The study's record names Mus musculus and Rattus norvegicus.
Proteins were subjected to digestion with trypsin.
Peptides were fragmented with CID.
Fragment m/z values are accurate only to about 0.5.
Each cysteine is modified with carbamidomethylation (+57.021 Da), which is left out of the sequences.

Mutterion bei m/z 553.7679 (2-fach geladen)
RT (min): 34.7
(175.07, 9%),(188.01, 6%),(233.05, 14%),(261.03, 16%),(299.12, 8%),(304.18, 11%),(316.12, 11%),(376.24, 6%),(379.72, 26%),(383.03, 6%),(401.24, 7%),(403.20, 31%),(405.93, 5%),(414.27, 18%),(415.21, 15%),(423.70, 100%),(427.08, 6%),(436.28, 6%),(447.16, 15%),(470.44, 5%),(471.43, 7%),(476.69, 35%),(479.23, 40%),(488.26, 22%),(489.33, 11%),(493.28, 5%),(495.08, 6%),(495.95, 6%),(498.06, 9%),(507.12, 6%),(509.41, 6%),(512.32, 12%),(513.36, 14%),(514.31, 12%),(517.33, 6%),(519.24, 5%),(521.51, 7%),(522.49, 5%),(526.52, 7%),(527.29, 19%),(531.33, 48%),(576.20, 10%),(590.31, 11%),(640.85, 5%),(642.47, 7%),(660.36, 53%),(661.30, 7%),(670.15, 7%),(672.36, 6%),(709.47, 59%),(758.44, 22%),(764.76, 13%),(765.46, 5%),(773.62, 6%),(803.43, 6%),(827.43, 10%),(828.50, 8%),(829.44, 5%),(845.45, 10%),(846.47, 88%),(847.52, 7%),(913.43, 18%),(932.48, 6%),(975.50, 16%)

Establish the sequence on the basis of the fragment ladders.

The precursor sits at m/z 553.7679 with charge 2+, so the neutral mass is 1105.521 Da.

The y ions, taken from the C-terminus, build up from water plus a proton (19.018):
y1 175.07: +156.05 = R
y2 304.18: +129.11 = E
y3 403.20: +99.02 = V
y4 531.33: +128.13 = K/Q
y5 660.36: +129.03 = E
y6 846.47: +186.11 = W
y7 975.50: +129.03 = E
Step from the final y ion to the whole peptide (MH+): 131.03 = M

Reading from the N-terminal end, the b series starts at a proton (1.007):
b2 261.03: +260.02 = possibly E + M, or F + L/I, or L/I + M(+15.99), or P + Y
b3 447.16: +186.13 = W
b4 576.20: +129.04 = E
b6 803.43: +227.23 = possibly A + R, or K/Q + V, or L/I + N
b7 932.48: +129.05 = E
Remainder from the last b ion to MH+ minus water: 156.04 = R

The spectrum is assigned to MEWEKVER, calculated mass 1105.523 Da. These steps cannot tell K from Q.

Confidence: high, 99%
Interpreted peaks:
  175.07 y1
  304.18 y2
  403.20 y3
  531.33 y4
  660.36 y5
  846.47 y6
  423.70 y6 2+
  975.50 y7
  488.26 y7 2+
  261.03 b2
  447.16 b3
  576.20 b4
  803.43 b6
  932.48 b7
  513.36 y4-H2O
  642.47 y5-H2O
  479.23 y7-H2O 2+
  233.05 a2
  661.30 y5 iso1
  847.52 y6 iso1